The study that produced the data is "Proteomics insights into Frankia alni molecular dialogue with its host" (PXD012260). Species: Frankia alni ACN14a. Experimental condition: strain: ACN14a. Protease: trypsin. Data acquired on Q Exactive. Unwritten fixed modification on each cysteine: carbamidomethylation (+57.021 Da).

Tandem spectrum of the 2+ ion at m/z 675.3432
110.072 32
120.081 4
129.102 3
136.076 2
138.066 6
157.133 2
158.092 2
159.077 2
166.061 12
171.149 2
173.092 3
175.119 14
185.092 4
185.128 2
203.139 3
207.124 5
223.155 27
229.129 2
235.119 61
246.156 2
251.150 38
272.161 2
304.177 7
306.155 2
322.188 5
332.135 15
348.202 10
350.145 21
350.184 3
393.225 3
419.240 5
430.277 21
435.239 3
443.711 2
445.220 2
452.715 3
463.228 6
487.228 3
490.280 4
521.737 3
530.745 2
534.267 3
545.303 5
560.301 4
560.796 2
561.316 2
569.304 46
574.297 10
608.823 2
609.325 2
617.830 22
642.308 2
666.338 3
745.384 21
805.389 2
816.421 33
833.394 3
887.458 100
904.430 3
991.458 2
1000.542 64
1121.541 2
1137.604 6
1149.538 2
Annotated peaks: {"175.119": "y1", "246.156": "y2", "430.277": "y4", "545.303": "y5", "745.384": "y7", "816.421": "y8", "887.458": "y9", "1000.542": "y10", "1137.604": "y11", "569.304": "y11^2", "617.830": "y12^2", "350.145": "b3", "463.228": "b4", "534.267": "b5", "805.389": "b8", "158.092": "y1-NH3", "229.129": "y2-NH3", "560.301": "y11-H2O^2", "560.796": "y11-NH3^2", "608.823": "y12-H2O^2", "332.135": "b3-H2O", "445.220": "b4-H2O", "185.092": "a2", "666.338": "precursor-H2O^2", "157.133": "int. LA-CO", "185.128": "int. LA", "207.124": "int. PH-CO", "223.155": "int. HL-CO", "235.119": "int. PH", "251.150": "int. HL", "322.188": "int. HLA", "348.202": "int. PHL", "393.225": "int. HLAA", "419.240": "int. PHLA", "490.280": "int. PHLAA", "561.316": "int. PHLAAA", "110.072": "imm. H", "609.325": "y12-H2O^2 isotope"}
Candidate sequences:
- DPHLAAAEDALAR: near certain
PTMs: none | Theoretical neutral mass: 1348.6735 Da | Mass error: -1.2 ppm | Matched intensity: 87% | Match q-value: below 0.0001 | Source protein: Thioredoxin (FRAAL5903, Q0RDE1) | Protein positions: 143-155 | Protein's organism: Frankia alni | Observed mass: 1348.672 Da | Residues whose order the peaks leave open: A7-E8, A10-L11